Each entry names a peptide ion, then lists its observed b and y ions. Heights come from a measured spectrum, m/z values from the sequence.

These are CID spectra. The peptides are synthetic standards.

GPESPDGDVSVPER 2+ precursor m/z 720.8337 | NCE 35
284.124 = 46 (b3), 304.162 = 9 (y2), 371.156 = 119 (b4), 401.209 = 999 (y7++), 401.214 = 999 (y3)
468.209 = 10 (b5), 487.233 = 3 (y9++), 500.283 = 108 (y4), 535.759 = 99 (y10++), 579.275 = 92 (y11++)
583.236 = 82 (b6), 587.315 = 228 (y5), 640.257 = 21 (b7), 643.797 = 11 (y12++), 686.383 = 169 (y6)
692.323 = 59 (y13++), 755.284 = 79 (b8), 801.410 = 39 (y7), 854.353 = 104 (b9), 858.432 = 177 (y8)
941.385 = 57 (b10), 973.458 = 66 (y9), 1040.453 = 573 (b11), 1070.511 = 907 (y10), 1137.506 = 5 (b12)
1157.543 = 225 (y11), 1266.548 = 25 (b13), 1286.586 = 37 (y12)

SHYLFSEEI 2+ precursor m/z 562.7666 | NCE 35
225.098 = 55 (b2), 251.126 = 17 (b4++), 261.145 = 189 (y2), 324.661 = 7 (b5++), 368.177 = 6 (b6++)
388.162 = 34 (b3), 390.187 = 40 (y3), 432.698 = 87 (b7++), 477.219 = 228 (y4), 497.219 = 999 (b8++)
501.246 = 160 (b4), 519.251 = 58 (y8++), 624.288 = 111 (y5), 648.314 = 380 (b5), 735.346 = 99 (b6)
737.372 = 26 (y6), 864.389 = 475 (b7), 900.435 = 18 (y7), 993.431 = 531 (b8), 1037.494 = 1 (y8)

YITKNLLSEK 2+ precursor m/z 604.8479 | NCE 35
276.155 = 24 (y2), 277.155 = 122 (b2), 295.181 = 1 (y5++), 310.674 = 3 (b5++), 352.203 = 1 (y6++)
363.187 = 145 (y3), 367.216 = 1 (b6++), 378.202 = 53 (b3), 416.250 = 23 (y7++), 423.758 = 2 (b7++)
466.774 = 528 (y8++), 467.274 = 528 (b8++), 476.271 = 75 (y4), 506.297 = 20 (b4), 523.316 = 159 (y9++)
589.356 = 73 (y5), 620.340 = 22 (b5), 703.398 = 354 (y6), 733.424 = 44 (b6), 831.493 = 180 (y7)
846.508 = 115 (b7), 932.541 = 999 (y8), 933.540 = 409 (b8), 1045.625 = 32 (y9), 1062.583 = 78 (b9)

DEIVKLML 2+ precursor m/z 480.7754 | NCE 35
245.077 = 721 (b2), 263.142 = 63 (y2), 293.166 = 4 (b5++), 302.199 = 27 (y5++), 358.161 = 450 (b3)
358.741 = 125 (y6++), 376.226 = 61 (y3), 415.228 = 350 (b7++), 423.262 = 53 (y7++), 457.229 = 325 (b4)
504.321 = 370 (y4), 585.324 = 59 (b5), 603.390 = 999 (y5), 698.408 = 130 (b6), 716.474 = 959 (y6)
829.449 = 619 (b7), 845.516 = 2 (y7)

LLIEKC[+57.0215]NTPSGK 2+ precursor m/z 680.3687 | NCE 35
204.134 = 22 (y2), 227.175 = 147 (b2), 291.166 = 42 (y3), 302.158 = 9 (y6++), 340.259 = 50 (b3)
379.217 = 1 (b6++), 382.174 = 5 (y7++), 388.219 = 290 (y4), 436.239 = 14 (b7++), 446.221 = 110 (y8++)
469.302 = 79 (b4), 489.267 = 87 (y5), 510.743 = 98 (y9++), 535.289 = 6 (b9++), 567.285 = 999 (y10++)
597.397 = 59 (b5), 603.310 = 114 (y6), 607.316 = 35 (b11++), 623.827 = 216 (y11++), 757.428 = 73 (b6)
763.340 = 524 (y7), 871.471 = 77 (b7), 891.435 = 444 (y8), 972.518 = 256 (b8), 1020.478 = 424 (y9)
1069.571 = 15 (b9), 1133.562 = 241 (y10), 1156.603 = 43 (b10), 1213.625 = 55 (b11), 1246.646 = 4 (y11)

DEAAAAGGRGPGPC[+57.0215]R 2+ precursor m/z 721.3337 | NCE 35
245.077 = 28 (b2), 316.114 = 40 (b3), 335.150 = 3 (y2), 387.151 = 24 (b4), 400.188 = 11 (b9++)
400.203 = 11 (y7++), 428.699 = 10 (b10++), 428.714 = 10 (y8++), 432.202 = 19 (y3), 457.225 = 15 (y9++)
458.188 = 17 (b5), 477.225 = 1 (b11++), 489.224 = 9 (y4), 492.743 = 8 (y10++), 528.262 = 21 (y11++)
529.225 = 11 (b6), 554.263 = 3 (b13++), 563.780 = 22 (y12++), 586.247 = 78 (b7), 586.277 = 78 (y5)
599.299 = 406 (y13++), 634.278 = 3 (b14++), 643.268 = 146 (b8), 643.298 = 146 (y6), 663.820 = 999 (y14++)
799.369 = 77 (b9), 799.399 = 77 (y7), 856.391 = 47 (b10), 856.421 = 47 (y8), 913.442 = 11 (y9)
953.444 = 4 (b11), 984.479 = 10 (y10), 1010.465 = 19 (b12), 1055.516 = 4 (y11), 1107.518 = 2 (b13)
1126.553 = 3 (y12), 1197.591 = 1 (y13), 1267.548 = 26 (b14)

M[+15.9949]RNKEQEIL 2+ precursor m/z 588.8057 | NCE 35
245.186 = 25 (y2), 273.644 = 6 (b4++), 304.144 = 33 (b2), 338.166 = 51 (b5++), 374.229 = 6 (y3)
402.195 = 76 (b6++), 418.187 = 71 (b3), 437.237 = 6 (y7++), 466.716 = 243 (b7++), 502.287 = 20 (y4)
523.258 = 999 (b8++), 546.282 = 85 (b4), 631.330 = 5 (y5), 675.324 = 100 (b5), 759.425 = 8 (y6)
803.383 = 79 (b6), 873.468 = 17 (y7), 932.425 = 54 (b7), 1029.569 = 2 (y8), 1045.510 = 2 (b8)

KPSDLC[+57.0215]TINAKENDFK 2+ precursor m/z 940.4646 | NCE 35
294.181 = 117 (y2), 313.187 = 5 (b3), 409.208 = 14 (y3), 428.214 = 103 (b4), 458.234 = 8 (b8++)
483.238 = 10 (y8++), 515.255 = 28 (b9++), 523.251 = 109 (y4), 541.298 = 93 (b5), 550.774 = 28 (b10++)
590.304 = 21 (y10++), 652.294 = 152 (y5), 670.319 = 29 (y11++), 679.343 = 40 (b12++), 701.329 = 101 (b6)
726.861 = 161 (y12++), 736.364 = 57 (b13++), 780.389 = 136 (y6), 784.375 = 205 (y13++), 793.878 = 525 (b14++)
802.376 = 105 (b7), 827.891 = 196 (y14++), 851.426 = 115 (y7), 867.412 = 339 (b15++), 876.417 = 999 (y15++)
915.460 = 230 (b8), 965.469 = 228 (y8), 1029.503 = 118 (b9), 1078.553 = 81 (y9), 1100.541 = 189 (b10)
1179.600 = 171 (y10), 1228.635 = 198 (b11), 1339.631 = 235 (y11), 1357.678 = 74 (b12), 1452.715 = 287 (y12)
1471.721 = 50 (b13), 1567.742 = 93 (y13), 1586.748 = 291 (b14), 1654.774 = 93 (y14), 1733.816 = 27 (b15)
1751.827 = 31 (y15)

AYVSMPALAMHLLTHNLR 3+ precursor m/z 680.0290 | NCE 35
235.108 = 84 (b2), 270.156 = 1 (y4++), 334.176 = 46 (b3), 377.222 = 1 (y6++), 402.246 = 2 (y3)
421.208 = 16 (b4), 433.764 = 1 (y7++), 502.293 = 2 (y8++), 552.249 = 55 (b5), 567.814 = 4 (y9++)
640.353 = 6 (y5), 659.874 = 7 (y11++), 695.393 = 6 (y12++), 699.867 = 2 (b13++), 720.339 = 1 (b7)
743.919 = 440 (y13++), 750.391 = 2 (b14++), 753.437 = 3 (y6), 818.921 = 1 (b15++), 833.423 = 3 (b8)
852.955 = 999 (y15++), 866.521 = 2 (y7), 875.942 = 1 (b16++), 902.490 = 999 (y16++), 984.021 = 7 (y17++)
1003.580 = 1 (y8), 1035.500 = 1 (b10), 1134.620 = 1 (y9), 1172.559 = 1 (b11), 1205.657 = 1 (y10)
1285.643 = 1 (b12), 1398.727 = 1 (b13)

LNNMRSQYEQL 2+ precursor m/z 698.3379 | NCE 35
228.134 = 16 (b2), 260.160 = 60 (y2), 315.163 = 3 (b5++), 342.177 = 26 (b3), 389.203 = 50 (y3)
462.233 = 13 (y7++), 473.218 = 27 (b4), 504.240 = 26 (b8++), 552.266 = 172 (y4), 568.761 = 96 (b9++)
584.774 = 43 (y9++), 629.319 = 116 (b5), 632.791 = 999 (b10++), 641.796 = 95 (y10++), 680.325 = 631 (y5)
716.351 = 26 (b6), 767.357 = 73 (y6), 844.409 = 204 (b7), 923.458 = 58 (y7), 1007.473 = 161 (b8)
1054.499 = 22 (y8), 1136.515 = 263 (b9), 1168.542 = 38 (y9), 1264.574 = 2 (b10), 1282.584 = 4 (y10)

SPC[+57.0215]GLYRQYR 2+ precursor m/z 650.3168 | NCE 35
185.092 = 15 (b2), 338.182 = 248 (y2), 345.123 = 195 (b3), 393.206 = 37 (y5++), 402.144 = 116 (b4)
417.700 = 15 (b7++), 449.748 = 176 (y6++), 466.241 = 588 (y3), 478.259 = 360 (y7++), 481.729 = 57 (b8++)
515.228 = 239 (b5), 558.274 = 593 (y8++), 563.261 = 237 (b9++), 606.801 = 619 (y9++), 622.342 = 220 (y4)
678.292 = 105 (b6), 785.405 = 116 (y5), 834.393 = 429 (b7), 898.489 = 36 (y6), 955.511 = 125 (y7)
962.451 = 304 (b8), 1115.542 = 62 (y8), 1125.515 = 999 (b9)

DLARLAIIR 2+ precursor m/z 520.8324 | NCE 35
175.119 = 74 (y1), 228.632 = 4 (b4++), 229.118 = 24 (b2), 236.666 = 1 (y4++), 285.174 = 1 (b5++)
288.203 = 16 (y2), 293.208 = 1 (y5++), 300.155 = 7 (b3), 320.692 = 3 (b6++), 371.258 = 11 (y6++)
377.235 = 5 (b7++), 401.287 = 27 (y3), 406.777 = 38 (y7++), 433.777 = 4 (b8++), 456.257 = 28 (b4)
463.319 = 999 (y8++), 472.324 = 62 (y4), 569.341 = 8 (b5), 585.408 = 103 (y5), 640.378 = 34 (b6)
741.509 = 1 (y6), 753.462 = 107 (b7), 812.547 = 1 (y7), 866.546 = 113 (b8)

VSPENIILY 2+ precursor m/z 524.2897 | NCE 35
182.081 = 276 (y1), 187.108 = 7 (b2), 284.160 = 4 (b3), 295.165 = 290 (y2), 408.249 = 776 (y3)
413.203 = 64 (b4), 521.333 = 1 (y4), 527.246 = 1 (b5), 635.376 = 36 (y5), 640.330 = 999 (b6)
753.414 = 295 (b7), 764.419 = 7 (y6), 861.472 = 49 (y7), 866.498 = 455 (b8), 948.504 = 2 (y8)